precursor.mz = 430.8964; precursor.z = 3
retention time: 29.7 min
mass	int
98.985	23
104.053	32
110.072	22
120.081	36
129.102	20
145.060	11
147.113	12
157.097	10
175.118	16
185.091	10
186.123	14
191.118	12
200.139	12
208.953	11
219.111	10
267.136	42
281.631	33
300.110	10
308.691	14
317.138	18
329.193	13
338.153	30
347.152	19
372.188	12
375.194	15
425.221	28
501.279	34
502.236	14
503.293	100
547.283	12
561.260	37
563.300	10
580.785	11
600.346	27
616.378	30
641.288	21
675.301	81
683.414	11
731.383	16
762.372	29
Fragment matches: y4+ 503.293, b5+ 675.301, b4+ 561.260, immonium F 120.081, y5+ 616.378, b5++ 338.153, precursor-NH3+++ 425.221, y1-H2O+ 129.102, b2+ 317.138, y5++ 308.691, y1+ 147.113, b2-NH3+ 300.110
Peptide call: C[Carbamidomethyl]RPFNLAERK
Confidence: secure
PTMs: carbamidomethylation on C1; Calculated mass: 1289.6663 Da; Matched intensity: 45%; Precursor neutral mass: 1289.667 Da; Stretches of unproven order: C1-R2, P3-F4, A7-R9
Apparently also in the isolation window: HGVHMMVATPGR/3 at m/z 431.55, with y1+ 175.118, y3+ 329.193, y5+ 501.279, y6+ 600.346, y7+ 731.383

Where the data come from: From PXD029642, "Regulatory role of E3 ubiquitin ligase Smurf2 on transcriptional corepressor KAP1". Derived from Homo sapiens. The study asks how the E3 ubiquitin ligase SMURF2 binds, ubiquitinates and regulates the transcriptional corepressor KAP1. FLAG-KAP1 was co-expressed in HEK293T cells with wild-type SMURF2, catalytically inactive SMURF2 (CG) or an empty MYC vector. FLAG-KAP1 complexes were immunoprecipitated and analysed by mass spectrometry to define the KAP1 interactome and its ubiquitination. Recorded for this sample: strain: HEK293T; material: cells; genotype: FLAG-KAP1 overexpression. Protein cleavage by trypsin. Instrument and fragmentation method: Q Exactive, HCD.